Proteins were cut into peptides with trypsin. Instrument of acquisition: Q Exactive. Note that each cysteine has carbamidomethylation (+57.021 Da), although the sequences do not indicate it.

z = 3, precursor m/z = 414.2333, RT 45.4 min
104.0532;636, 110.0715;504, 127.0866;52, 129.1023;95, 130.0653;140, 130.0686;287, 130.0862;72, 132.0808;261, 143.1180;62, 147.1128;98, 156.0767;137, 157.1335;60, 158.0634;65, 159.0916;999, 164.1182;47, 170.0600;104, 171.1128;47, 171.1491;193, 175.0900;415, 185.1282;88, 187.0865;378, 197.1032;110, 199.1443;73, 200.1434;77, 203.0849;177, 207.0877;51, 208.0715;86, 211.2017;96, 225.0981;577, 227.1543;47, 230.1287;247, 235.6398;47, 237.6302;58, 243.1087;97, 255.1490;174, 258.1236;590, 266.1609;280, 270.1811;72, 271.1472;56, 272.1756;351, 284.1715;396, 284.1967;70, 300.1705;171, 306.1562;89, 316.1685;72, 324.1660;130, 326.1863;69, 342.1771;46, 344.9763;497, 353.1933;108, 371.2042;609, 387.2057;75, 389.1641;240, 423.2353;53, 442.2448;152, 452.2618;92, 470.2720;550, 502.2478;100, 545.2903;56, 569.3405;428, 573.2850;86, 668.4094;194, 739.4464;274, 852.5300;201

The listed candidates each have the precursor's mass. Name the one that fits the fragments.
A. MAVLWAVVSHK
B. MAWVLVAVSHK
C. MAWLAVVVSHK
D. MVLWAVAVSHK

The answer is C. Matched fragment ions of the b and y series: 7 for A, 8 for B, 13 for C and 5 for D.

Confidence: confident, 99%
Fragment ions:
159.0916,immonium W
104.0532,immonium M
371.2042,y3
258.1236,AW internal
225.0981,SH internal
470.2720,y4
110.0715,immonium H
569.3405,y5
175.0900,a2
284.1715,y2
272.1756,WL-CO internal
266.1609,y2-H2O
739.4464,y7
230.1287,AW-CO internal
389.1641,b3
852.5300,y8
668.4094,y6
171.1491,VV-CO internal
203.0849,b2
300.1705,WL internal
442.2448,AWLA internal
324.1660,VSH internal
197.1032,SH-CO internal
353.1933,y3-H2O
502.2478,b4
147.1128,y1
129.1023,y1-H2O
452.2618,y4-H2O
306.1562,VSH-H2O internal
185.1282,LA internal
573.2850,b5
199.1443,VV internal
130.0862,y1-NH3
270.1811,AVV internal
284.1967,LAV internal
143.1180,AV-CO internal
157.1335,LA-CO internal
545.2903,a5
423.2353,VVSH internal
207.0877,SH-H2O internal
171.1128,AV internal
235.6398,y4²⁺